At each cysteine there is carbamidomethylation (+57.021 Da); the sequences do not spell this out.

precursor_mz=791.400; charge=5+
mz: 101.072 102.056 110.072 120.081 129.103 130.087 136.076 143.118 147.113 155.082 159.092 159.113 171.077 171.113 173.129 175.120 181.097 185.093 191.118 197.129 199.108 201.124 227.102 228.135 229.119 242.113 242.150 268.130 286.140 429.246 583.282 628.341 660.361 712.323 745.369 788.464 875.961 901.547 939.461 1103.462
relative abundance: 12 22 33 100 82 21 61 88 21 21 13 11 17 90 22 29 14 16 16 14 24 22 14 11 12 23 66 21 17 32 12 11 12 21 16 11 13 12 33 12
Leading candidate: GIAFPTSISVNNCVCHFSPLKSDQDYILKEGDLVK isolated at M+1
P(correct): 60%
Could also be: anything else (40%)
Fragment ions:
  120.081 immonium F
  171.113 b2
  143.118 a2
  129.103 y1-H2O
  242.150 b3
  136.076 immonium Y
  110.072 immonium H
  199.108 internal PT
  102.056 immonium E
  173.129 internal SI-CO
  201.124 internal SI
  147.113 y1
  268.130 internal PTS-H2O
  130.087 y1-NH3
  286.140 internal PTS
  185.093 internal SP
  181.097 internal PT-H2O
  875.961 y15++
  229.119 internal DL
  101.072 immonium Q
  901.547 y8
  660.361 y6
  788.464 y7

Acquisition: The material is from Homo sapiens. Experimental condition: material: peripheral blood mononuclear cells; treatment: untreated control; extract: nuclear proteins; method: Q Exactive LC-MS/MS. Protease for the digest: trypsin. Peptides were fragmented with HCD.